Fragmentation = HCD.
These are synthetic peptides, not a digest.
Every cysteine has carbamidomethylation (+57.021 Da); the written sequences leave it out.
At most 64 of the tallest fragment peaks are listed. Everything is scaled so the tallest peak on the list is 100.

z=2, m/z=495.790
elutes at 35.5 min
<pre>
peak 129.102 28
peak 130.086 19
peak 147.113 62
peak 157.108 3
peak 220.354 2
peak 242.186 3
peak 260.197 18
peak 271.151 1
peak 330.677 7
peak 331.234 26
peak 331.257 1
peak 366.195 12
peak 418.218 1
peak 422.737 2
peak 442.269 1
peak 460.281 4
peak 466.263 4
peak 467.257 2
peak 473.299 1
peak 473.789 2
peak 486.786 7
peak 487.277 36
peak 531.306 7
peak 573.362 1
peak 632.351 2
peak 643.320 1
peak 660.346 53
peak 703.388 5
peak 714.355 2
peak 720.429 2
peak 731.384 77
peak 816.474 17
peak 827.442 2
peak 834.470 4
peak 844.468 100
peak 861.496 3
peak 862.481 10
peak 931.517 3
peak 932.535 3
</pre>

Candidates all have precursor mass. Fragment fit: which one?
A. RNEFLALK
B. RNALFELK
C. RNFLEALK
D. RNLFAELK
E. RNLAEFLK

Candidate C. Matching b and y ions: 12 for A, 9 for B, 16 for C, 11 for D and 9 for E.

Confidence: secure, 99%
Annotation: 129.102 is y1-H2O, 130.086 is y1-NH3, 147.113 is y1, 242.186 is y2-H2O, 260.197 is y2, 271.151 is b2, 330.677 is b5^2+, 331.234 is y3, 366.195 is b6^2+, 418.218 is b3, 422.737 is b7^2+, 442.269 is y4-H2O, 460.281 is y4, 486.786 is precursor-H2O^2+, 487.277 is precursor-NH3^2+, 531.306 is b4, 573.362 is y5, 632.351 is a5, 643.320 is b5-NH3, 660.346 is b5, 703.388 is a6, 714.355 is b6-NH3, 720.429 is y6, 731.384 is b6, 816.474 is a7, 827.442 is b7-NH3, 834.470 is y7, 844.468 is b7